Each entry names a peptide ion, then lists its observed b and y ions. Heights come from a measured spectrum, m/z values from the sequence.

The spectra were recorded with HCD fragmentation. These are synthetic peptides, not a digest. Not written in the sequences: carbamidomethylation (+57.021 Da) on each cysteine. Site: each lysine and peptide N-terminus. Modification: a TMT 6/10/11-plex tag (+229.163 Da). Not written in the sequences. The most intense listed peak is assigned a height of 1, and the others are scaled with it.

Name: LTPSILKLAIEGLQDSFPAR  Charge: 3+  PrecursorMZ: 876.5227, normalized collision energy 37
[175.119,0.364] y1
[343.209,0.182] y3
[343.254,0.727] b1
[444.302,0.545] b2
[577.309,1.000] y5
[606.410,0.455] b7++
[662.952,0.273] b8++
[698.471,0.455] b9++
[741.471,0.091] b5
[755.013,0.273] b10++
[819.534,0.273] b11++
[848.045,0.091] b12++
[990.500,0.273] y9
[1026.130,0.182] b15++
[1092.633,0.273] y18++
[1119.543,0.182] y10
[1143.157,0.182] y19++
[1232.627,0.091] y11
[1303.664,0.182] y12
[1416.748,0.091] y13

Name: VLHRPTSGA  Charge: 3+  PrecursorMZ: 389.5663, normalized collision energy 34
[147.076,0.910] y2
[234.108,0.080] y3
[290.194,0.110] b3++
[329.239,1.000] b1
[335.156,0.030] y4
[363.188,0.050] y7++
[368.245,0.920] b4++
[416.771,0.120] b5++
[432.209,0.110] y5
[442.323,1.000] b2
[467.295,0.510] b6++
[510.811,0.480] b7++
[539.322,0.880] b8++
[579.382,0.260] b3
[588.310,0.330] y6
[725.369,0.120] y7
[735.483,0.030] b4

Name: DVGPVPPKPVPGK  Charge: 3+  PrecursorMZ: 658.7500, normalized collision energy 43
[265.679,0.020] y3++
[345.197,0.490] b1
[376.276,0.140] y1
[433.297,0.060] y2
[444.266,0.200] b2
[501.287,0.440] b3
[530.350,1.000] y3
[542.368,0.060] y6++
[590.895,0.120] y7++
[598.340,0.190] b4
[624.889,0.180] b8++
[629.418,0.070] y4
[639.421,0.320] y8++
[697.408,0.430] b5
[722.950,0.040] b10++
[726.471,0.280] y5
[794.461,0.030] b6
[1083.729,0.020] y6
[1180.782,0.030] y7
[1277.835,0.040] y8

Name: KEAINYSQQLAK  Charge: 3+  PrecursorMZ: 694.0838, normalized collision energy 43
[294.218,0.080] b1++
[358.739,0.850] b2++
[376.276,0.650] y1
[394.258,0.850] b3++
[447.313,0.890] y2
[450.800,0.410] b4++
[507.821,1.000] b5++
[560.397,0.390] y3
[587.428,0.150] b1
[589.353,0.200] b6++
[632.869,0.150] b7++
[696.898,0.060] b8++
[716.471,0.220] b2
[760.927,0.020] b9++
[787.508,0.190] b3
[816.514,0.040] y5
[900.592,0.080] b4
[903.546,0.060] y6
[1014.635,0.140] b5
[1177.698,0.020] b6
[1264.730,0.010] b7

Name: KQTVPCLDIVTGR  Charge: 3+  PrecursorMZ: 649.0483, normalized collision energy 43
[175.119,0.220] y1
[232.140,0.080] y2
[294.218,0.140] b1++
[333.188,0.110] y3
[358.247,0.480] b2++
[408.771,1.000] b3++
[432.257,0.130] y4
[458.305,0.380] b4++
[506.831,0.020] b5++
[545.341,0.650] y5
[586.847,0.110] b6++
[660.367,0.150] y6
[700.902,0.300] b8++
[715.487,0.100] b2
[773.452,0.110] y7
[816.534,0.100] b3
[915.603,0.060] b4
[933.482,0.110] y8
[1030.535,0.350] y9
[1129.603,0.020] y10
[1230.651,0.020] y11
[1358.710,0.020] y12

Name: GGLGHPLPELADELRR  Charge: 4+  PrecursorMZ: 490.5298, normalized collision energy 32
[175.119,0.070] y1
[222.656,0.060] y3++
[287.177,0.090] y4++
[326.192,0.310] b5++
[344.213,0.020] b2
[366.868,0.060] y9+++
[374.719,0.060] b6++
[431.261,0.090] b7++
[436.751,0.080] y7++
[436.914,0.050] y11+++
[444.304,0.010] y3
[457.297,0.050] b3
[482.600,0.020] y12+++
[501.272,0.030] y8++
[514.319,0.510] b4
[544.309,0.040] b9++
[549.799,1.000] y9++
[573.347,0.040] y4
[600.851,0.010] b10++
[606.341,0.100] y10++
[651.378,0.210] b5
[654.867,0.510] y11++
[693.883,0.020] b12++
[861.514,0.010] b7
[1098.590,0.010] y9